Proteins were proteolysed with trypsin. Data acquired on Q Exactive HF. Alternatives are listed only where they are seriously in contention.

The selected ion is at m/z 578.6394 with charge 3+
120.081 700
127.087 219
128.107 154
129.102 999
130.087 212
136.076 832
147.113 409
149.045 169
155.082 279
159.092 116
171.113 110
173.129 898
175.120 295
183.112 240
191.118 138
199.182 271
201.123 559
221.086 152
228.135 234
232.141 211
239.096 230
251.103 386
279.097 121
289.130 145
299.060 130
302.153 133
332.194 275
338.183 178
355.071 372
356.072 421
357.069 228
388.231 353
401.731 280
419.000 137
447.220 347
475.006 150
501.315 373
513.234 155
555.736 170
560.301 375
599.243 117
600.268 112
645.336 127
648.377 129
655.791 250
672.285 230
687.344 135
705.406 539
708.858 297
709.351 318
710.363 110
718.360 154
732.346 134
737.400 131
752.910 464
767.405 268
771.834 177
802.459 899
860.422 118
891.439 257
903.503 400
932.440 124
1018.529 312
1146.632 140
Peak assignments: 175.120 = y1 +R; 388.231 = y3 +VN; 501.315 = y4 +I; 648.377 = y5 +F; 705.406 = y6 +G; 802.459 = y7 +P; 401.731 = y7^2; 903.503 = y8 +T; 1018.529 = y9 +D; 1146.632 = y10 +K; 767.405 = y13^2 +VQC[Carbamidomethyl]; 201.123 = b2 +VT; 932.440 = b8; 708.858 = y12-H2O^2; 709.351 = y12-NH3^2; 183.112 = b2-H2O; 173.129 = a2; 302.153 = int(PGF); 120.081 = imm F
Suggested sequence: VTVQC[Carbamidomethyl]KDTPGFIVNR - 99%
Mods: carbamidomethylation on C5
Chemical formula: C75H124N22O23S
Precursor error: +1.9 ppm
Matched intensity: 40%
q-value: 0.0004